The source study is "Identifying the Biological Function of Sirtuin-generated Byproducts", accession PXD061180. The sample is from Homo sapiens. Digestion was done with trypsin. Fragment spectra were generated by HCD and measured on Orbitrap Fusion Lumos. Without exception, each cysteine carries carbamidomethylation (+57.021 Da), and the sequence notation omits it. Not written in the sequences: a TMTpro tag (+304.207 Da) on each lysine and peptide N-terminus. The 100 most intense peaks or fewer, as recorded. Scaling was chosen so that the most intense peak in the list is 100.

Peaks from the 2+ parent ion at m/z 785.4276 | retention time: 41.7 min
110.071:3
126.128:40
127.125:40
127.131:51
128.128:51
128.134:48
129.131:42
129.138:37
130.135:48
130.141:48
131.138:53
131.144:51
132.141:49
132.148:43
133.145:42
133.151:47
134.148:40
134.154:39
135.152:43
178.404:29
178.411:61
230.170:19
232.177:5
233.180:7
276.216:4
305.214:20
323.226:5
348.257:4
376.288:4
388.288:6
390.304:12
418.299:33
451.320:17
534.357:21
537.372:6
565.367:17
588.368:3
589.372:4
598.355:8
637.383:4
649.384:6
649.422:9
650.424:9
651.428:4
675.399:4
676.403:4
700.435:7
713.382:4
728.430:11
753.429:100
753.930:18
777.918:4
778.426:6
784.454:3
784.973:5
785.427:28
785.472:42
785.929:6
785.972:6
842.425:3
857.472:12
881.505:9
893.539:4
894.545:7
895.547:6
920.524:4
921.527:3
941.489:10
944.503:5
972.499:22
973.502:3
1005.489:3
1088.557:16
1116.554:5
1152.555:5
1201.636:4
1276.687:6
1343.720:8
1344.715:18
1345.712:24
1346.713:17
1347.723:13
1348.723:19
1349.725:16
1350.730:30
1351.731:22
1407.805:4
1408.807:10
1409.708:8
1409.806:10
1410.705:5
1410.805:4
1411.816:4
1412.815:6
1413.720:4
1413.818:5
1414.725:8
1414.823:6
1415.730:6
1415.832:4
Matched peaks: 451.320 y1; 598.355 y2; 713.382 y3; 842.425 y4; 1005.489 y5; 1152.555 y6; 418.299 b1; 565.367 b2; 728.430 b3; 857.472 b4; 972.499 b5; 534.357 y2-CH4SO; 649.384 y3-CH4SO; 778.426 y4-CH4SO; 941.489 y5-CH4SO; 1088.557 y6-CH4SO; 390.304 a1; 537.372 a2; 700.435 a3; 944.503 a5; 753.429 precursor-CH4SO^2; 785.427 precursor^2; 305.214 tag ion; 126.128 reporter ion; 127.125 reporter ion; 127.131 reporter ion; 128.128 reporter ion; 128.134 reporter ion; 129.131 reporter ion; 129.138 reporter ion; 130.135 reporter ion; 130.141 reporter ion; 131.138 reporter ion; 131.144 reporter ion; 132.141 reporter ion; 132.148 reporter ion; 133.145 reporter ion; 133.151 reporter ion; 134.148 reporter ion; 134.154 reporter ion; 135.152 reporter ion; 753.930 precursor-CH4SO^2 M+1; 785.929 precursor^2 M+1; 973.502 b5 M+1
Candidate peptides: {"LFYEDM(ox)K": "almost certain"}
Precursor mass error: +0.1 ppm
Intensity explained: 69%
Backbone bonds with an ion: 6 of 6
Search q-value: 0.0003
Peptide ends: one end was not made by the enzyme
Order not fixed by the main ion series: none